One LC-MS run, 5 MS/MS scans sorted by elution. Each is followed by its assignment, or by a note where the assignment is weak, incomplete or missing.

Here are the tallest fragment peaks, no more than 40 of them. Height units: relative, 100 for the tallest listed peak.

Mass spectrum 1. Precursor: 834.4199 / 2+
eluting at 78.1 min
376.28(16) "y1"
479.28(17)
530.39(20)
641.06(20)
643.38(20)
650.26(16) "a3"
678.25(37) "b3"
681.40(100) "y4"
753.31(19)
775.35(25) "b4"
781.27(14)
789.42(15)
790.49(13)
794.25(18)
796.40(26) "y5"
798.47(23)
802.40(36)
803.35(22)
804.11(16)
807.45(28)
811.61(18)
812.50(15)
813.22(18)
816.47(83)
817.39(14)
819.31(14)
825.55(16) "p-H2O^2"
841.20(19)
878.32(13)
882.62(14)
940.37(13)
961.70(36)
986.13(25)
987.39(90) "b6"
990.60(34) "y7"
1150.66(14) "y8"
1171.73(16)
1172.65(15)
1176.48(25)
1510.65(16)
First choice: [TMT6plex]-C[Carbamidomethyl]QC[Carbamidomethyl]PPN[Deamidated]FTGK[TMT6plex], probability 98%
Species: Mus musculus
Residues whose order the peaks leave open: C1-Q2, F7-G9

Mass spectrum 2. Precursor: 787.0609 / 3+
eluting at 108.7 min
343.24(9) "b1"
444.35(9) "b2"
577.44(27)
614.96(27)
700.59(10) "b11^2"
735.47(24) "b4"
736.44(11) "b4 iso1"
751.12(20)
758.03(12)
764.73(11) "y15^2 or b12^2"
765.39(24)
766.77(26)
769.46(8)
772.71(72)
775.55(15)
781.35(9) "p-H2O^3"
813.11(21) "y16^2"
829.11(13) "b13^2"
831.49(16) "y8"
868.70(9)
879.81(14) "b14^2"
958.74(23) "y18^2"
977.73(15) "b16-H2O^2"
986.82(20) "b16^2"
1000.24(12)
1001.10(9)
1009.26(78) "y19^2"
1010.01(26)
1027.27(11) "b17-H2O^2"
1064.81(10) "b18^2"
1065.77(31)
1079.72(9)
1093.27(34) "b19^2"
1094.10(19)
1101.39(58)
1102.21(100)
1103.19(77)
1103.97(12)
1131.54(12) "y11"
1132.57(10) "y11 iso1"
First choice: [TMT6plex]-ITYQPSTGEGNEQTITVGGR with a sodium ion in place of a proton (+21.982 Da); the site is not settled, probability 40%; anything else, probability 60%

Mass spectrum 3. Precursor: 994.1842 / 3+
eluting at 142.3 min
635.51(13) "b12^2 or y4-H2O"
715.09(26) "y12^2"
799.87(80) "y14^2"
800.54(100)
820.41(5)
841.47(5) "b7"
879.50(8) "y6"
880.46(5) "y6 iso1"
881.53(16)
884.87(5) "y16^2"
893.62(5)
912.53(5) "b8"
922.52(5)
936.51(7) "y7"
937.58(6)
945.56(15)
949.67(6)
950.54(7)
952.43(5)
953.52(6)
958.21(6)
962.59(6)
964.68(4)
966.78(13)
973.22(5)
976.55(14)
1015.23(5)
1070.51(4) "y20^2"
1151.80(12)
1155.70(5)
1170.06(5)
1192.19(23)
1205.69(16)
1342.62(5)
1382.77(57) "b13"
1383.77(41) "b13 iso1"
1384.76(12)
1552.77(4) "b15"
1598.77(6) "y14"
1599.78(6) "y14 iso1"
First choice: [TMT6plex]-GDIGVGIAGENGLP[Oxidation]GPP[Oxidation]GPQGP[Oxidation]P[Oxidation]GYGK[TMT6plex], probability 35%; anything else, probability 65%

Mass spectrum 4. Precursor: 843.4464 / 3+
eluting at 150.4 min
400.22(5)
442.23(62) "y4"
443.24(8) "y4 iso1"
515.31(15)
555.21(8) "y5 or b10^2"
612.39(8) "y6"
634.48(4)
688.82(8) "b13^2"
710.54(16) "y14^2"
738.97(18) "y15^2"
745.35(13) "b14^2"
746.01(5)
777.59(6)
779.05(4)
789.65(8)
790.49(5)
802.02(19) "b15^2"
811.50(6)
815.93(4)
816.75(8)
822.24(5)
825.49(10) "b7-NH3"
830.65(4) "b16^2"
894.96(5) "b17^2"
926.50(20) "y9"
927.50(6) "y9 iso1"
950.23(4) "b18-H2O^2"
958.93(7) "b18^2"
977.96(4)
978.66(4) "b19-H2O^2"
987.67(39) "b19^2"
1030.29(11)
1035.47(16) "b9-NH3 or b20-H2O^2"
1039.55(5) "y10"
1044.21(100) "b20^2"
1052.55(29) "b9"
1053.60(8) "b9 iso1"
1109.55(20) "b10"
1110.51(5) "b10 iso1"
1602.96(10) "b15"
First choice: [TMT6plex]-GSQGP[Oxidation]P[Oxidation]GPIGPP[Oxidation]GLIGEQGIP[Oxidation]GPR, probability 20%; [TMT6plex]-GSQGPP[Oxidation]GP[Oxidation]IGPP[Oxidation]GLIGEQGIP[Oxidation]GPR, probability 10%; anything else, probability 70%
Too few site-determining ions to place the modification firmly.

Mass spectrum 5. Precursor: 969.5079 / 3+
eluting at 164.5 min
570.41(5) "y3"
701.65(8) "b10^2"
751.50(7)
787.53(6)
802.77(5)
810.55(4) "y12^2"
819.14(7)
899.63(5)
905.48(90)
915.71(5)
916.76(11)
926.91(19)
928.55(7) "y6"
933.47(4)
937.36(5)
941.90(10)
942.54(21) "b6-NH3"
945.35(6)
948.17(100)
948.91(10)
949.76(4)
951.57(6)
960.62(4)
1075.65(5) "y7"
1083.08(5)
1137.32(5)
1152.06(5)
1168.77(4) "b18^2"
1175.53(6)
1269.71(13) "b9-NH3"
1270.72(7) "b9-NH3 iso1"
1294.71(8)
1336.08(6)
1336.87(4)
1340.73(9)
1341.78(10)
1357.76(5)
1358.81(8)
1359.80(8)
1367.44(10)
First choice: [TMT6plex]-TLDDRELTLN[Deamidated]SDQVFPM[Oxidation]NPPK[TMT6plex] via the M+1 peak, probability 35%; anything else, probability 65%

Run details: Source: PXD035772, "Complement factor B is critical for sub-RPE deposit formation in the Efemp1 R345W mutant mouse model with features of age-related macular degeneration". This sample is of Mus musculus origin. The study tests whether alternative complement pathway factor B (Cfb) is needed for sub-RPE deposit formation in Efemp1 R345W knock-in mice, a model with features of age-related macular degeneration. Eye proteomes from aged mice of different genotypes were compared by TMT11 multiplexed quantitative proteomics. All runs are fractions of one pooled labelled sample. The proteins had been digested by trypsin. Fragment spectra were generated by CID and measured on Orbitrap Fusion Lumos. The fragment scans are low resolution (about ±0.5 m/z).